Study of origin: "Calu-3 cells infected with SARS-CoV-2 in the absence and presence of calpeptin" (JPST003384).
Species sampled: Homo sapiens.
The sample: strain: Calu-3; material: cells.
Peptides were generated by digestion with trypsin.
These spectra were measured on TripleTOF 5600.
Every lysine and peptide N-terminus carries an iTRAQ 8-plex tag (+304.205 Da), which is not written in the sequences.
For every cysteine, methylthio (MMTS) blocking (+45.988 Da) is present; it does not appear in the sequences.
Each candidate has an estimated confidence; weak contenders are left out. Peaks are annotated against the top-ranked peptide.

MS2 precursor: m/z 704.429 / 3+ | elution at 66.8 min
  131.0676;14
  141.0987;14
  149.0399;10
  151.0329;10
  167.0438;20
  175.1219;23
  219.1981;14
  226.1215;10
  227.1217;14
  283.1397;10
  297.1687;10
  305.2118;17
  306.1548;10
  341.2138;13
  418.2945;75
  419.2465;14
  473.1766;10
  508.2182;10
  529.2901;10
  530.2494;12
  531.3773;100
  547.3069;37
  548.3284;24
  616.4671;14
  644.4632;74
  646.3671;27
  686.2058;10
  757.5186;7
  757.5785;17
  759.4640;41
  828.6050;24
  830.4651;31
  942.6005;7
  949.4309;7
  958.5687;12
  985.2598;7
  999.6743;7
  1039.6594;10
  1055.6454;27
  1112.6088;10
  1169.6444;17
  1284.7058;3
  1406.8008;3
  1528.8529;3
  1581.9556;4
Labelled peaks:
y1	175.1219
y2	306.1548
y3	419.2465
y4	547.3069
y5	646.3671
y6	759.4640
y8	958.5687
y10	1112.6088
y11	1169.6444
b1	418.2945
b2	531.3773
b3	644.4632
y4-H2O	529.2901
b8-NH3	1039.6594
a3	616.4671
int(GPQ)	283.1397
tag ion	305.2118
Rank 1: LIILANGGPQALVQIMR (99%)
Modifications: only the fixed ones
Formula: C88[13C]7H167N26[15N]O24S
Bonds covered: 12 of 16
Protein: Junction plakoglobin (JUP, P14923)
Protein positions: 304-320
Observed mass: 2110.265 Da